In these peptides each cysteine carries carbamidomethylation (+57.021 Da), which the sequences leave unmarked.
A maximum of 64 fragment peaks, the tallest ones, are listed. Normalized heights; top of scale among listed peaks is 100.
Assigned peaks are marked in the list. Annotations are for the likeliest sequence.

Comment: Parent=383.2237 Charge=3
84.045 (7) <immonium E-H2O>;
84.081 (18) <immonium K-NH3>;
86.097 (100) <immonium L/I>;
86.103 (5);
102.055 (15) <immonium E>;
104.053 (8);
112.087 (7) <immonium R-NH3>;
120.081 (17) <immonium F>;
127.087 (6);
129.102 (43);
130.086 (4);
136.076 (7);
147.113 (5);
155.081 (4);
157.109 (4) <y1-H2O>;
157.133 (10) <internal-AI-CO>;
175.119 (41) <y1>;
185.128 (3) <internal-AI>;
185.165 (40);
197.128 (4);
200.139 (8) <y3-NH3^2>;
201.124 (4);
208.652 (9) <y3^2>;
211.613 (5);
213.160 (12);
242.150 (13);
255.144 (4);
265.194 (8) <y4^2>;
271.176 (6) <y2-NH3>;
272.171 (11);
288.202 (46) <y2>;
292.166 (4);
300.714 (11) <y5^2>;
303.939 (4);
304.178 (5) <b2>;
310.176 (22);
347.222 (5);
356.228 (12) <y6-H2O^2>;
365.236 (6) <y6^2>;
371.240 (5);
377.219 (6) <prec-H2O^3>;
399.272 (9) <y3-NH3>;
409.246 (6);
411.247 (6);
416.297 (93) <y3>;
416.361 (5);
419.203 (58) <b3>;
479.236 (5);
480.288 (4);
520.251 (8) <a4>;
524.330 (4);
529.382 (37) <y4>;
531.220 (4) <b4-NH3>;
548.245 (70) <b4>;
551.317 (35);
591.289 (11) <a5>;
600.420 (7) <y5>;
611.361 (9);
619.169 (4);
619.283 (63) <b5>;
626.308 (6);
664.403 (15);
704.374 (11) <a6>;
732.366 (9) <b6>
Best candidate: RFDEAIKLR
Confidence: 99%
PTMs: none
Elemental formula: C51H86N16O14
Theoretical neutral mass: 1146.6509 Da
Precursor error: -1.5 ppm
Intensity explained: 70%
Bond coverage: 7 of 8
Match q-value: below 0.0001
Source protein: ATP-dependent 6-phosphofructokinase, muscle type (Pfkm, P47857)
Protein positions: 366-374
Protein's organism: Mus musculus
Order taken from the database: R1-F2

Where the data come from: In terms of species, the sample is from Mus musculus. Tissue proteins run briefly into an SDS-PAGE gel, single band excised, trypsin digested; label-free shotgun LC-MS/MS on a Q Exactive HF; Mascot search against mouse SwissProt. Protease: trypsin. Fragment spectra were generated by HCD and measured on Q Exactive HF.